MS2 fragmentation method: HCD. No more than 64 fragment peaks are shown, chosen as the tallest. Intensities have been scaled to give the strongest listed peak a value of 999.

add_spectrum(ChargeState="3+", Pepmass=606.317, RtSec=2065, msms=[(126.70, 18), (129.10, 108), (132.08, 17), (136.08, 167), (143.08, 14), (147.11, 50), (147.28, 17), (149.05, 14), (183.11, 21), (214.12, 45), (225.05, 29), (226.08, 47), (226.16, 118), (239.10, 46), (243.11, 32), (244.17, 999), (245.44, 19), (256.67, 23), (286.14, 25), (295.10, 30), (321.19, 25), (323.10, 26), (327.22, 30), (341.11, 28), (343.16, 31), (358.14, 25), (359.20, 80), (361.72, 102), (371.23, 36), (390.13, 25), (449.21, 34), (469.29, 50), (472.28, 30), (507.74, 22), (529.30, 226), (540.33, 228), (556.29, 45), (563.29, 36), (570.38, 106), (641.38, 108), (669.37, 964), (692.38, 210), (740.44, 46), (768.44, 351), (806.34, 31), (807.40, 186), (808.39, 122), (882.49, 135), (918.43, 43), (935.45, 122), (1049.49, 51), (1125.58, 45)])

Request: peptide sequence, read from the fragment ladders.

At charge 3+, a precursor m/z of 606.317 gives a neutral mass of 1815.929 Da.

y series, C-terminal end first, starting from the mass of water plus a proton (19.018):
y1 147.11: +128.09 = K
y2 244.17: +97.06 = P
y3 359.20: +115.03 = D
y4 472.28: +113.08 = L/I
y5 529.30: +57.02 = G
y6 692.38: +163.08 = Y
y7 807.40: +115.02 = D
y8 935.45: +128.05 = Q
y9 1049.49: +114.04 = N
Whole peptide (MH+) minus the last y ion: 767.45 = residues left unassigned

Series: b; read from: N-terminus; start: a proton (1.007):
b ion 327.22: +326.21 = residues left unassigned
b ion 469.29: +142.07 = perhaps A + A
b ion 540.33: +71.04 = A
b ion 669.37: +129.04 = E
b ion 768.44: +99.07 = V
b ion 882.49: +114.05 = N
b ion 1125.58: +243.09 = perhaps D + Q, or E + N, or G + W (order unknown)

Together the steps give [gap 326.21][gap 142.07]AEVNQDYGLDPK, with each open stretch written as its mass. Any L could be I.

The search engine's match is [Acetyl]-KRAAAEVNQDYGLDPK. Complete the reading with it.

The gap of 326.21 is [Acetyl]-KR, calculated 326.207.
The gap of 142.07 is AA, calculated 142.074.
Its calculated mass is 1815.912 Da, and the precursor gives 1815.929.

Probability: 98%
Interpreted peaks:
ion	m/z
y2	244.17
b6	669.37
b7	768.44
b5	540.33
y5	529.30
y6	692.38
y7	807.40
imm(Y)	136.08
b8	882.49
y8	935.45
y2-H2O	226.16
a6	641.38
y1-H2O	129.10
y3	359.20
y9	1049.49
y1	147.11
b4	469.29
int. VN	214.12
b10	1125.58
y8-NH3	918.43
b10++	563.29
int. DYGL	449.21
int. NQ	243.11
int. EVN	343.16
b2	327.22
y4	472.28
int. NQD	358.14
int. GLD	286.14
int. AA	143.08